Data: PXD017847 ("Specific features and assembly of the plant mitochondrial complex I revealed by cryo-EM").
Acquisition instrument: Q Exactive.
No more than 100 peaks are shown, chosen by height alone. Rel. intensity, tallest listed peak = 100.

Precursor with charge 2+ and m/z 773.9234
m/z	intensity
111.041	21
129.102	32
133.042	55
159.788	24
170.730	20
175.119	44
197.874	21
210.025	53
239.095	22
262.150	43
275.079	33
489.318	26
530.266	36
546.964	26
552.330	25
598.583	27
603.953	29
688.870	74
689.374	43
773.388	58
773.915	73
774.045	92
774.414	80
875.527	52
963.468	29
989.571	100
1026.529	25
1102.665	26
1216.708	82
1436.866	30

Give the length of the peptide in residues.
The peptide has 15 residues.

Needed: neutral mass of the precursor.
The neutral mass is 1545.832 Da, from (m/z − 1.00728) × 2.

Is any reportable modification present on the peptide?
Yes, carbamidomethylation on C3.

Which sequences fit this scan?
GLC[+57.0215]GGINSTVVKVSR [99%]

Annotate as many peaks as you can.
133.042  C(cam) immonium
175.119  y1
262.150  y2
275.079  C[+57.0215]GG internal
489.318  y4
688.870  y13^2
689.374  y13^2 13C
773.915  precursor^2
774.414  precursor^2 13C
875.527  y8
989.571  y9
1102.665  y10
1216.708  y12

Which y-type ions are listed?
y1, y2, y4, y8, y9, y10, y12 and y13.